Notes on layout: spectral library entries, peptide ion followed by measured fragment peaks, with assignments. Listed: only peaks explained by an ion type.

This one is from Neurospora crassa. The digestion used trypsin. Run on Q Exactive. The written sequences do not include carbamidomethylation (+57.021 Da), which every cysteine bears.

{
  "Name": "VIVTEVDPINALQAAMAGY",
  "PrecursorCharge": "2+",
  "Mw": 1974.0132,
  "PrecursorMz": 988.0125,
  "mz": [101.072,104.053,136.076,173.129,175.090,182.082,183.114,183.149,185.130,185.165,186.088,200.104,201.124,203.085,211.145,213.160,231.098,239.103,242.151,260.106,271.141,274.122,299.172,310.141,312.157,312.229,313.188,325.187,330.167,395.268,396.224,413.280,425.240,429.235,443.253,445.191,509.310,524.313,542.321,623.376,637.371,641.389,756.415,1151.637],
  "height": [18,20,28,8,17,32,10,17,10,70,9,18,22,24,12,100,19,25,14,11,17,16,11,13,21,25,14,24,23,12,22,10,14,18,14,11,12,20,27,8,16,17,15,23],
  "ion": ["imm. Q","imm. M","imm. Y","int. VT-CO","int. AM-CO","y1","int. VT-H2O","int. PI-CO","int. AL","a2","int. NA","int. QA","int. VT","int. AM","int. PI","b2","int. TE","y2","int. LQ","int. MAG","int. QAA","int. AAM","int. INA","y3","int. VDP","b3","int. ALQ","int. PIN","int. VTE","b4-H2O","int. PINA","b4","int. VDPI","int. VTEV","int. IVTE","int. TEVD","int. PINAL","b5-H2O","b5","b6-H2O","int. PINALQ","b6","b7","b11"]
}
Probability correct: 99%

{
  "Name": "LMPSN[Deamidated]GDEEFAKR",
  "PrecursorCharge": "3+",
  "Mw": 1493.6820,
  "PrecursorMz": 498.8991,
  "mz": [102.056,104.054,112.087,120.081,158.093,175.120,217.137,245.131,374.254,476.228,521.321,533.744,577.262,650.363,779.402,951.446,1066.478,1153.516],
  "height": [17,9,11,36,18,100,40,7,12,10,19,13,12,15,14,12,14,20],
  "ion": ["imm. E","imm. M","imm. R-NH3","imm. F","y1-NH3","y1","a2","b2","y3","y8²⁺","y4","y9²⁺","y10²⁺","y5","y6","y8","y9","y10"]
}
Probability correct: 99%

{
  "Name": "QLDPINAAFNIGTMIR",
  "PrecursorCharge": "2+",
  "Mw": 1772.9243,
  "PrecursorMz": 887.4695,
  "mz": [101.072,120.081,175.120,183.150,185.092,186.088,211.145,213.088,214.156,224.140,225.124,242.151,288.203,325.188,339.167,340.148,357.178,396.225,437.205,577.315,735.366,804.442,805.427,878.962,951.511,1022.549,1093.584,1190.596,1207.627,1320.706,1417.768,1532.791],
  "height": [19,48,33,100,12,14,27,15,48,21,50,25,10,48,87,23,27,24,25,43,18,34,10,9,60,75,52,15,81,11,63,14],
  "ion": ["a1","imm. F","y1","int. PI-CO","int. DP-CO","int. NA","int. PI","int. DP","a2","b2-H2O","b2-NH3","b2","y2","int. PIN","b3-H2O","b3-NH3","b3","int. PINA","b4-NH3","y5","b7-NH3","y7","b8-H2O","precursor-NH3²⁺","y8","y9","y10","y11-NH3","y11","y12","y13","y14"]
}
Probability correct: 99%

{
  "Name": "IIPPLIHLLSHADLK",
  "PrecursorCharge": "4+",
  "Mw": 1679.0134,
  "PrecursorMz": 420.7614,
  "mz": [110.072,129.103,130.087,147.113,183.150,199.181,201.125,211.145,223.156,225.099,227.176,242.187,251.151,260.198,296.136,308.197,324.131,324.229,364.236,375.224,392.229,411.163,446.260,461.290,477.320,517.293,558.341,583.325,670.352,783.439,896.527,1033.568],
  "height": [61,41,19,36,23,100,6,32,10,9,18,5,18,44,3,8,11,6,10,7,8,24,8,9,2,10,23,9,19,14,10,8],
  "ion": ["imm. H","y1-H2O","y1-NH3","y1","int. IP-CO","a2","int. LS","int. IP","int. IH-CO","int. SH","b2","y2-H2O","int. IH","y2","int. SHA","int. IPP","int. HAD","b3","int. LIH","y3","y7²⁺","int. SHAD","y4","int. PLIH","int. LIHL","y9²⁺","int. PPLIH","y5","y6","y7","y8","y9"]
}
Probability correct: 99%